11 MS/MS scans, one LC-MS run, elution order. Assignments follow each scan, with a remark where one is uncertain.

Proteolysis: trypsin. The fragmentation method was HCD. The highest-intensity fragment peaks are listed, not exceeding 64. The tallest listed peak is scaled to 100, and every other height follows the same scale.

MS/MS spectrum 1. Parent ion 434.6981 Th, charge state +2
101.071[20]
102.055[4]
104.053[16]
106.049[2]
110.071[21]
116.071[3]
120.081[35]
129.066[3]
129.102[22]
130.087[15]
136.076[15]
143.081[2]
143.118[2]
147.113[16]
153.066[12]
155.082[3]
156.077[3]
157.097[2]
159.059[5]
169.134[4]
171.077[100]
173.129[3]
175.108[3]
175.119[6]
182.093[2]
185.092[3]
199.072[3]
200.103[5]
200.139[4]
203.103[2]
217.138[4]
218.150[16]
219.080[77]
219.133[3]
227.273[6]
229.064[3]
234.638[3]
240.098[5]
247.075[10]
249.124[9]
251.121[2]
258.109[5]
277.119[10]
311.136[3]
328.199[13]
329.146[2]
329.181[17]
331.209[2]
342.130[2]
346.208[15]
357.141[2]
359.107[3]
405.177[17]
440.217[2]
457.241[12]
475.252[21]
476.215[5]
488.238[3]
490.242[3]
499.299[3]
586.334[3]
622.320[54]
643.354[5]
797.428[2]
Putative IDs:
  DMFEQAK, 90%
Peak labels:
y1 147.113
y2 218.150
y3 346.208
y4 475.252
y5 622.320
b2 247.075
y1-H2O 129.102
y1-NH3 130.087
y2-H2O 200.139
y3-H2O 328.199
y3-NH3 329.181
y4-H2O 457.241
b2-H2O 229.064
a2 219.080
internal QA 200.103
internal EQ-H2O 240.098
internal FE-CO 249.124
internal EQ 258.109
internal FE 277.119
internal EQA-H2O 311.136
internal EQA 329.146
internal FEQ 405.177
internal FEQA 476.215
Q immonium 101.071
E immonium 102.055
M immonium 104.053
F immonium 120.081

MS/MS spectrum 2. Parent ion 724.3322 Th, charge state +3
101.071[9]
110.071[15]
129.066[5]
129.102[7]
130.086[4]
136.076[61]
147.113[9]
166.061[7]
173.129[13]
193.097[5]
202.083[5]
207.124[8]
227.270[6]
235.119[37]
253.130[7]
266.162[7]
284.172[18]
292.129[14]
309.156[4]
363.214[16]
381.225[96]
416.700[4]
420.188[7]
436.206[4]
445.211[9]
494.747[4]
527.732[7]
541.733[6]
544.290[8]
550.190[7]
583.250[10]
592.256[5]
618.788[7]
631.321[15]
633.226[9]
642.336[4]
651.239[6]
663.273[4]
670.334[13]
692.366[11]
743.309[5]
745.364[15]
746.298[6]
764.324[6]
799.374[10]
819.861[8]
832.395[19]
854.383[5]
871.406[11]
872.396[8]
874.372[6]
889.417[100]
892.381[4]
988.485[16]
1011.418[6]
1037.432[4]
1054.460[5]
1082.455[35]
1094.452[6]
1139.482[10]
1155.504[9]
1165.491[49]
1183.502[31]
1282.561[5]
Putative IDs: no reliable match

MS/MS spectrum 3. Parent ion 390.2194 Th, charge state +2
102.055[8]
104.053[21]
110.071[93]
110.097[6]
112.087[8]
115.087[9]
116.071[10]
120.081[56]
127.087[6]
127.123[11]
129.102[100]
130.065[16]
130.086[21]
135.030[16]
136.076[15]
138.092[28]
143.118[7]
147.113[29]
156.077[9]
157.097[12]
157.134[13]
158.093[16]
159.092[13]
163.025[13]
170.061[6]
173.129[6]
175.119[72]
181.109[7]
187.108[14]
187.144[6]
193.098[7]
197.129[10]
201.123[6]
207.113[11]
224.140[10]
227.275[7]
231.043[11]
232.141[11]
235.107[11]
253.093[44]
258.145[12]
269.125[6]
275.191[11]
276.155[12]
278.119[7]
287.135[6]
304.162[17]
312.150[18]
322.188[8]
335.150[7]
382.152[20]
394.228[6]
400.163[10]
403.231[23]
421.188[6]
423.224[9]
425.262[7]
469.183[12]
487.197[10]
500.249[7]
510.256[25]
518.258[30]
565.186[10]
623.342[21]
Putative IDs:
  GVISFEK, 85%
  another sequence or form, 15%
Peak labels:
y1 147.113
y2 276.155
y3 423.224
y4 510.256
y5 623.342
b2 157.097
y1-NH3 130.086
y2-H2O 258.145
a2 129.102
E immonium 102.055
F immonium 120.081

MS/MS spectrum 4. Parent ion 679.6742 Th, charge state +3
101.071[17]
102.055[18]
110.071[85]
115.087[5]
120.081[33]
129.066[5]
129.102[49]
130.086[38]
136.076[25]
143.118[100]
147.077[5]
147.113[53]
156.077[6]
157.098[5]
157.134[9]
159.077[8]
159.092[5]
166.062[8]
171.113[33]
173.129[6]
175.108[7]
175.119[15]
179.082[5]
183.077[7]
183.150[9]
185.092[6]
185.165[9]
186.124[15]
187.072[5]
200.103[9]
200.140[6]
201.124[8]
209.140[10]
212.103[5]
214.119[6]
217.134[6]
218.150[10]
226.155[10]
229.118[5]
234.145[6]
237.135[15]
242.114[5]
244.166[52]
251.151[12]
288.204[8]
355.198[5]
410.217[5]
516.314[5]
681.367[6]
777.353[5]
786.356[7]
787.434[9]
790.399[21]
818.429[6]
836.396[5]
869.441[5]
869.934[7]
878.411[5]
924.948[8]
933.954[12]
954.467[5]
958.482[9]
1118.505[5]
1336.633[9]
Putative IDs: no peptide assigned

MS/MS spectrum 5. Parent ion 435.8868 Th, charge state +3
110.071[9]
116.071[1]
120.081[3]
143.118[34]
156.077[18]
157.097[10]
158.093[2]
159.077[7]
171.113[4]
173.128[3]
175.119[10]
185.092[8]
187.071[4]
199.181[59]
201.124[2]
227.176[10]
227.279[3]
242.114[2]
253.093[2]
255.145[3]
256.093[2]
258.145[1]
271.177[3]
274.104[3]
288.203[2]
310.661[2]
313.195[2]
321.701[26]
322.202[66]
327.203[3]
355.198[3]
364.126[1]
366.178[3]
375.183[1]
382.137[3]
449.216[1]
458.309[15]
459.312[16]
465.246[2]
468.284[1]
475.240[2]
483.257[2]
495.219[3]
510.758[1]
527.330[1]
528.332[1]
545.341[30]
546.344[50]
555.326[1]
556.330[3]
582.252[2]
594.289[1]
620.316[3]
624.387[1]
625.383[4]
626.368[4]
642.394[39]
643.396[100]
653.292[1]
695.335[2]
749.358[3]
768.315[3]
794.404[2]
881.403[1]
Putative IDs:
  DDGDFLNAIGIR, 50%
  another sequence or form, 50%
Peak labels:
y1 175.119
y2 288.203
y4 458.309
y6 2+ 322.202
y1-NH3 158.093
y2-NH3 271.177
y6-NH3 626.368
F immonium 120.081

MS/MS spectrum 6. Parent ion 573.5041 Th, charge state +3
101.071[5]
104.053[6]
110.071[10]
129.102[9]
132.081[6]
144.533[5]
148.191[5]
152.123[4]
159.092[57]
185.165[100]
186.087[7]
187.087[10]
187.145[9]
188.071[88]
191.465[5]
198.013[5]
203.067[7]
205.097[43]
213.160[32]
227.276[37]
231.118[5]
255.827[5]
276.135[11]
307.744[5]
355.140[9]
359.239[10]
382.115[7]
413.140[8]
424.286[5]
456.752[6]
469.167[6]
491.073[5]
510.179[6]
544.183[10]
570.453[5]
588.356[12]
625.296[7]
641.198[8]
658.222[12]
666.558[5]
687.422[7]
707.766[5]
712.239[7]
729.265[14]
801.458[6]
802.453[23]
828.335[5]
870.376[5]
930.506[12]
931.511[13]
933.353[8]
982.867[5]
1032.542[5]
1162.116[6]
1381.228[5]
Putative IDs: no reliable match

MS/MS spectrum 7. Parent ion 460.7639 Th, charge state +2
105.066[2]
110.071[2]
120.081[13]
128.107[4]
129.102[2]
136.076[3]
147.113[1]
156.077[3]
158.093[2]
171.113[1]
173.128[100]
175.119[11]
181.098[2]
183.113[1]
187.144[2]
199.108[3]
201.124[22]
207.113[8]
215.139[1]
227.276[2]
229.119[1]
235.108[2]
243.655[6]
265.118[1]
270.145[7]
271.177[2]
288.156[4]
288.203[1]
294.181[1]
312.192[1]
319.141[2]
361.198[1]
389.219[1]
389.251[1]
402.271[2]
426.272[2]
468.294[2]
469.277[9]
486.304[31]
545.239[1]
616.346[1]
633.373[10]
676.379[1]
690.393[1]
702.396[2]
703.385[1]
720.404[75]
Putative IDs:
  TGDLVLFR, 15%
  VTDGFILR, 10%
  another sequence or form, 75%
Peak labels (top candidate):
y1 175.119
y1-NH3 158.093
F immonium 120.081

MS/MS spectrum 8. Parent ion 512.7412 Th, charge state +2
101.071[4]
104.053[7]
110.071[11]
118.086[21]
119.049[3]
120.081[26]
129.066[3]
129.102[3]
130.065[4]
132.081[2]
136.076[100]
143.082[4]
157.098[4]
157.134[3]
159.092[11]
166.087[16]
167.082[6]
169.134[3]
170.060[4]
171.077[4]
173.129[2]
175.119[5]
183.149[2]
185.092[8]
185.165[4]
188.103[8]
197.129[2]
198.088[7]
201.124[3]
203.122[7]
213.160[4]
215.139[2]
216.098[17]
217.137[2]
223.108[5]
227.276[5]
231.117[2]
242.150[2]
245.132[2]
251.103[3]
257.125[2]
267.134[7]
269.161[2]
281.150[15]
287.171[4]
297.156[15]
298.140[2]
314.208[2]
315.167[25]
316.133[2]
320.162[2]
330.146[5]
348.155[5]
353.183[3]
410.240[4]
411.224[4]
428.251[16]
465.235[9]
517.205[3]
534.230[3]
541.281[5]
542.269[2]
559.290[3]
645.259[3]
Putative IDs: unknown

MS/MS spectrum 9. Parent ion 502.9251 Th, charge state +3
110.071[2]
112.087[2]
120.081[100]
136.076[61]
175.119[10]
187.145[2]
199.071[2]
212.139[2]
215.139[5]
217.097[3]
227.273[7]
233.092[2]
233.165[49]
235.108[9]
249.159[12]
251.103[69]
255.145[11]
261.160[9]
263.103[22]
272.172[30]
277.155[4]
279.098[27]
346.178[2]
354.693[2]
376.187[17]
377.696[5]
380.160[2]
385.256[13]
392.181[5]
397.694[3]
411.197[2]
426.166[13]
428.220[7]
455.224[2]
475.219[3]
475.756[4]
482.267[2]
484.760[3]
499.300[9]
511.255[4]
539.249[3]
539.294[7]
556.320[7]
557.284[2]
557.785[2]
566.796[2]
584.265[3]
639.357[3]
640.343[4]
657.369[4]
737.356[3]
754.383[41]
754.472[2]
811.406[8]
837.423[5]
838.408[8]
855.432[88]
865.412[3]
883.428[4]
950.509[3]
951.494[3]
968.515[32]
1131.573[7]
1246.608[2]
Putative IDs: not identified

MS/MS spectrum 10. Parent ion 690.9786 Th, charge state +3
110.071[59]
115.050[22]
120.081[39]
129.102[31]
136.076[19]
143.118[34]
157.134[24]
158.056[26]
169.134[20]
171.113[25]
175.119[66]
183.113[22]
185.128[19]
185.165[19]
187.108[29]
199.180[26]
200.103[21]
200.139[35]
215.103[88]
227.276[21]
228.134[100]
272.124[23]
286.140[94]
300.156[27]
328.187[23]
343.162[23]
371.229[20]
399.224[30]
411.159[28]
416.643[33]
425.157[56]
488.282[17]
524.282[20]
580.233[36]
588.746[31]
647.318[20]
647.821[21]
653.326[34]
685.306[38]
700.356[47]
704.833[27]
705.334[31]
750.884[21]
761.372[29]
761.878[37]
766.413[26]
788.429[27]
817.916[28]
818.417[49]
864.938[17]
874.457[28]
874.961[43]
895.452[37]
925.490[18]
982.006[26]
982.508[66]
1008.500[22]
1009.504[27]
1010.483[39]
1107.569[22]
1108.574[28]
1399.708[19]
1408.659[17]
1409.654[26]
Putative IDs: unidentified

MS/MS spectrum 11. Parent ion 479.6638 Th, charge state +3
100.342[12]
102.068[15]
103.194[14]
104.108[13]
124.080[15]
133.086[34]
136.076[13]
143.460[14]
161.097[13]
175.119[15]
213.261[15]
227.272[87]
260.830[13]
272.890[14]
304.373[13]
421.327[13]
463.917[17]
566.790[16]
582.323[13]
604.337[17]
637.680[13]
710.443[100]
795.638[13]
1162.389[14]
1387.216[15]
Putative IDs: no peptide assigned